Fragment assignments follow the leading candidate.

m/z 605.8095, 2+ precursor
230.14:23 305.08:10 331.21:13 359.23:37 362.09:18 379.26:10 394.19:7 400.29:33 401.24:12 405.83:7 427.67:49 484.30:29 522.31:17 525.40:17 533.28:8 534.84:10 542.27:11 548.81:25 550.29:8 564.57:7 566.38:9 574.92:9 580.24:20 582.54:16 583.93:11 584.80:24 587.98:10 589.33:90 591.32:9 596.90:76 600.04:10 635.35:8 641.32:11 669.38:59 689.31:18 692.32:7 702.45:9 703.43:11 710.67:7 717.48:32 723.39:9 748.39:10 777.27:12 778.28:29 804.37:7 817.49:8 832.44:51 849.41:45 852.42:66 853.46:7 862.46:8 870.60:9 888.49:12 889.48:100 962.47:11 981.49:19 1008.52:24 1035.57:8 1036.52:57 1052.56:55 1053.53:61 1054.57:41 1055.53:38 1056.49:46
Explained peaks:
379.26 → y3 +GFR
542.27 → y4 +Y
689.31 → y5 +F
852.42 → y6 +Y
359.23 → b1 +(tmt)-E
522.31 → b2 +Y
669.38 → b3 +F
832.44 → b4 +Y
889.48 → b5 +G
1036.52 → b6 +F
331.21 → a1
641.32 → a3
804.37 → a4
1008.52 → a6
596.90 → parent-H2O++
853.46 → y6 13C
Sequences that fit:
1. (tmt)-EYFYGFR, probability 0.99
PTMs: a TMT 6/10/11-plex tag on the N-terminus
Chemical formula: C57[13C]4H80N11[15N]O14
Organism: Homo sapiens
Neutral mass: 1209.604 Da

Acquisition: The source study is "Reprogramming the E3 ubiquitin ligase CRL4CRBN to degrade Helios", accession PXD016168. The sample was sourced from Homo sapiens. Sample conditions: run type: fraction series; strain: Jurkat; material: cells; health: T-cell acute lymphoblastic leukemia cell line; time: 4 hours; tmt channels: vehicle (DMSO) x3, ALV1 1 µM, ALV2 1 µM; fraction: 9. Digestion protease: trypsin. Spectra were recorded on Orbitrap Fusion Lumos using CID fragmentation. MS2 resolution: low (0.5 m/z tolerance).